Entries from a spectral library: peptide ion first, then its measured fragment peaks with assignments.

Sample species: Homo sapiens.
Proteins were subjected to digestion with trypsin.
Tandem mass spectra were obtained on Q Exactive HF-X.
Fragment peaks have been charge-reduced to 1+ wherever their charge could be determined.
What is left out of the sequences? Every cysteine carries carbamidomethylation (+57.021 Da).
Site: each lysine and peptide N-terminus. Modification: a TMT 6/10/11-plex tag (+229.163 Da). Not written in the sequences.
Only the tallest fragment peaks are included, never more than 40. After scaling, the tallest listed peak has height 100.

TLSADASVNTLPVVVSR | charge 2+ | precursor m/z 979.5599
1958.119 100% (p)
230.171 67% (tag ion)
331.219 51% (b1)
961.579 48%
717.400 42% (b5)
1241.724 37% (y12)
175.119 31% (y1)
444.303 25% (b2)
656.411 24% (y6)
1800.984 24%
531.335 20% (b3)
296.198 19% (PVV internal)
1189.630 19% (b10)
303.224 18% (a1)
875.470 17% (b7)
1514.821 17% (y15)
197.129 16% (PV internal)
1171.619 14% (b10-H2O)
788.438 14% (b6)
561.301 13%
1940.104 12%
1803.991 12%
1940.250 11%
1627.904 11% (y16)
956.528 11% (b8-H2O)
857.459 11% (b7-H2O)
696.466 11%
1356.752 11% (y13)
287.192 10%
559.382 10%
876.528 10%
173.150 10%
974.541 10% (b8)
1283.813 9%
1170.688 9% (y11)
1427.788 9% (y14)
416.308 9% (a2)
670.451 9%
984.586 9% (y9)
807.535 9%
Probability correct: 99%

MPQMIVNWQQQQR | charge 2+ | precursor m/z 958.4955
230.171 100% (tag ion)
361.212 42% (b1)
333.217 39% (a1)
1556.785 37%
226.119 18%
1916.988 17%
357.160 13% (PQM internal)
1760.866 13%
175.119 11% (y1)
717.364 11% (b4)
1086.546 11% (y8)
830.449 8% (b5)
1330.672 8% (y10)
1200.637 8%
1758.860 7%
586.323 7% (b3)
470.244 6% (PQMI internal)
173.150 6%
1043.560 5% (b7)
988.481 5%
929.517 5% (b6)
188.160 5%
873.435 4% (y6)
176.160 4%
987.478 4% (y7)
186.153 4%
159.092 4% (immonium W)
1687.825 4%
110.071 4%
687.354 4% (y5)
175.157 3%
559.296 3% (y4)
101.071 3% (immonium Q)
286.152 3% (y2-NH3)
158.093 3% (y1-NH3)
689.370 3% (a4)
115.087 3%
1539.758 3%
257.125 3%
198.124 3%
Probability correct: 99%

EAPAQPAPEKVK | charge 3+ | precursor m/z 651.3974
1953.187 100%
1058.700 83% (y5)
230.171 64% (tag ion)
1226.790 62% (y7)
430.251 55% (b2)
726.400 51% (b5)
1796.062 46%
598.341 42% (b4)
359.214 40% (b1)
376.277 23% (y1)
1302.594 21%
527.304 20% (b3)
101.071 16% (immonium Q)
297.156 16% (PAQ internal)
832.604 15% (y3)
1523.943 14%
331.219 14% (a1)
615.368 13%
402.256 13% (a2)
1337.825 12% (y8-NH3)
698.405 12% (a5)
1069.664 12%
1147.479 11%
169.098 9% (AP internal)
475.345 9% (y2)
902.577 9%
1129.737 9% (y6)
894.491 8% (b7)
1366.817 8%
141.103 8% (AP-CO internal)
570.346 8% (a4)
1072.672 7%
904.583 7%
175.119 7%
901.574 6%
1144.471 6%
136.076 6%
173.150 5%
176.160 5%
1477.846 5% (b10)
Probability correct: 99%

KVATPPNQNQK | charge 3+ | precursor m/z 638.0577
858.583 100% (b4)
757.535 84% (b3)
1054.587 75% (y7)
230.171 61% (tag ion)
830.588 58% (a4)
957.534 42% (y6)
814.555 38%
840.573 36% (b4-H2O)
376.277 34% (y1)
686.498 31% (b2)
587.429 31% (b1)
658.503 27% (a2)
1852.117 25%
729.540 25% (a3)
1037.560 18% (y7-NH3)
504.335 16% (y2)
1912.166 15% (p)
559.435 14% (a1)
860.482 14% (y5)
746.438 13% (y4)
1166.732 13% (b7)
893.633 12%
940.507 12% (y6-NH3)
1755.039 12%
911.609 11%
1895.136 11%
729.411 9% (y4-NH3)
927.641 9% (a5)
2158.277 8%
937.626 7% (b5-H2O)
309.156 6% (PPN internal)
871.449 6%
212.104 6% (PN internal)
1912.051 6%
313.244 6%
955.635 6% (b5)
215.854 5%
487.308 5% (y2-NH3)
786.562 5%
843.454 5% (y5-NH3)
Probability correct: 99%

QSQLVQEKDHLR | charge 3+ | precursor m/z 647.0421
1939.118 100% (p)
230.171 63% (tag ion)
1781.993 58%
425.263 53% (y3)
175.119 38% (y1)
1514.863 37% (b9)
552.310 28%
1764.974 18%
1921.098 18%
573.321 17% (b3)
358.230 14% (b1)
623.385 13%
651.380 12%
686.405 12% (b4)
110.071 10% (immonium H)
1581.895 10% (y11)
1623.928 10% (a10)
1651.923 10% (b10)
1292.851 9%
367.230 8%
173.150 8%
947.549 7%
330.235 7% (a1)
1359.742 7%
798.414 6%
1253.723 6% (y8)
897.550 6% (y5)
785.475 6% (b5)
445.262 6% (b2)
101.071 5% (immonium Q)
1120.600 5%
1154.651 5% (y7)
1624.863 5%
288.204 5% (y2)
188.160 5%
2268.190 5%
156.124 4%
186.153 4%
408.237 4% (y3-NH3)
1366.803 4% (y9)
Probability correct: 99%